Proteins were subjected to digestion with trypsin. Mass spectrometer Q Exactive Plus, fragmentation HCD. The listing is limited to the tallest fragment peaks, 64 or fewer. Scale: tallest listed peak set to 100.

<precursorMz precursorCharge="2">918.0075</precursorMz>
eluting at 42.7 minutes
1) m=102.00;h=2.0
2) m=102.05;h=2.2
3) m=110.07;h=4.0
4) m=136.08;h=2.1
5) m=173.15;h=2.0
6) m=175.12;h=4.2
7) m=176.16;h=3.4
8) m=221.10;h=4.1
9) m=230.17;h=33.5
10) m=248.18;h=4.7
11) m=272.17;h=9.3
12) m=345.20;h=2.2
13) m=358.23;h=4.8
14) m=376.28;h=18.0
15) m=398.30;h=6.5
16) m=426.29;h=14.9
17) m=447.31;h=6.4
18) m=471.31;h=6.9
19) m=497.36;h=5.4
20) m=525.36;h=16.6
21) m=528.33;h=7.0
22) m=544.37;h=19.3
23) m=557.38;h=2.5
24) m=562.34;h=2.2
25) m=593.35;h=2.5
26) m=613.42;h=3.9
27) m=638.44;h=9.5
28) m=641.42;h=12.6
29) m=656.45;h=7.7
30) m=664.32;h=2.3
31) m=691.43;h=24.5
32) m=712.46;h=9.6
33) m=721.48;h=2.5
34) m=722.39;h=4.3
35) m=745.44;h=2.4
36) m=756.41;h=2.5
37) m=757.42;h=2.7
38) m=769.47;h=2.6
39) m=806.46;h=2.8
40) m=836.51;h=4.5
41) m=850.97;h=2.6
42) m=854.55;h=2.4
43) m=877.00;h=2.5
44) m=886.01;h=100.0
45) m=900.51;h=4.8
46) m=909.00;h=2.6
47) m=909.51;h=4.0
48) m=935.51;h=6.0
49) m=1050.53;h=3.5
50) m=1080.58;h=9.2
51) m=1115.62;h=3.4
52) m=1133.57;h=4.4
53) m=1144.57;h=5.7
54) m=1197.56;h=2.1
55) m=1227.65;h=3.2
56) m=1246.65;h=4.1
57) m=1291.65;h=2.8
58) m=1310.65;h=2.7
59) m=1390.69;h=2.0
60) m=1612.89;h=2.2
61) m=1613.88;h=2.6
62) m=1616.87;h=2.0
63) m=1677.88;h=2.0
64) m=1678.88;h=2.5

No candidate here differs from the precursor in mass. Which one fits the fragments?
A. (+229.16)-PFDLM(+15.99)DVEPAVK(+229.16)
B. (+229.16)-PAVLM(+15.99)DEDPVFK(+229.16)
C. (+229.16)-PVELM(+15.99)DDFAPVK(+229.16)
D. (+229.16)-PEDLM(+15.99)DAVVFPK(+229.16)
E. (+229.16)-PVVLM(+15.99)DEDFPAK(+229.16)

Candidate E: (+229.16)-PVVLM(+15.99)DEDFPAK(+229.16). b and y ions matched to peaks: 1 for A, 1 for B, 2 for C, 1 for D and 15 for E.

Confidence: firm, 99%
Assignments: p-CH4SO^2+ (886.01); intact tag (230.17); y4 (691.43); y3 (544.37); y1 (376.28); b3 (525.36); b2 (426.29); b4 (638.44); b8-CH4SO (1080.58); a2 (398.30); y2 (447.31); y6 (935.51); b8 (1144.57); a3 (497.36); b6 (900.51); b6-CH4SO (836.51); y8-CH4SO (1133.57); y9-CH4SO (1246.65); p-H2O^2+ isotope (909.51); y7 (1050.53); b9-CH4SO (1227.65); b9 (1291.65); y5 (806.46); y9 (1310.65); p-H2O^2+ (909.00); b5-CH4SO (721.48); immonium E (102.05); y8 (1197.56)